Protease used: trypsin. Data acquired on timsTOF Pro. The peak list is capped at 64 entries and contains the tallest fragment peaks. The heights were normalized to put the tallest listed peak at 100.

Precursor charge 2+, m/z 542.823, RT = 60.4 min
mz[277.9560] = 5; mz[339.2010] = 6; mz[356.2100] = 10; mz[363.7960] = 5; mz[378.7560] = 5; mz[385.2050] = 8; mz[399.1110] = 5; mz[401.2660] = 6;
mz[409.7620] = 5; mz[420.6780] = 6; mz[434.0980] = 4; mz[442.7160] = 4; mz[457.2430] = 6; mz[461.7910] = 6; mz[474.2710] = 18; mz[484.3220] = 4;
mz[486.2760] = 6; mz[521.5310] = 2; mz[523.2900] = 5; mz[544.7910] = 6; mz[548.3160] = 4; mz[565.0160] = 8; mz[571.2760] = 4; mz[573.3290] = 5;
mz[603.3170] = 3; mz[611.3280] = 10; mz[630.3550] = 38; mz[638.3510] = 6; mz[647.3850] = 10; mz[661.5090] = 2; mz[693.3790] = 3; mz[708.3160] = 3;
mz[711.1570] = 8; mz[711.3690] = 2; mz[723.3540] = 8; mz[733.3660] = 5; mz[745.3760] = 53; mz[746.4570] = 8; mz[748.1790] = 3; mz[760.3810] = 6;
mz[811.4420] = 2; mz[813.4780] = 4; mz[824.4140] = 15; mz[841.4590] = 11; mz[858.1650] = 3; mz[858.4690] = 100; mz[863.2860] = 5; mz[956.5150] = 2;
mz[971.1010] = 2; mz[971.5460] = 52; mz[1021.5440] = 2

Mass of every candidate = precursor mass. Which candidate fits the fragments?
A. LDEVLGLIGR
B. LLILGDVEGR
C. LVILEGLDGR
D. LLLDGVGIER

Which one? D, LLLDGVGIER. b and y ions matched to peaks: 2 for A, 4 for B, 2 for C and 7 for D.

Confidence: 99%
Annotated peaks: y8 = 858.47 | y7 = 745.38 | y9 = 971.55 | y6 = 630.36 | y4 = 474.27 | internal LDGV = 385.21 | y4-NH3 = 457.24 | y9++ = 486.28 | y5 = 573.33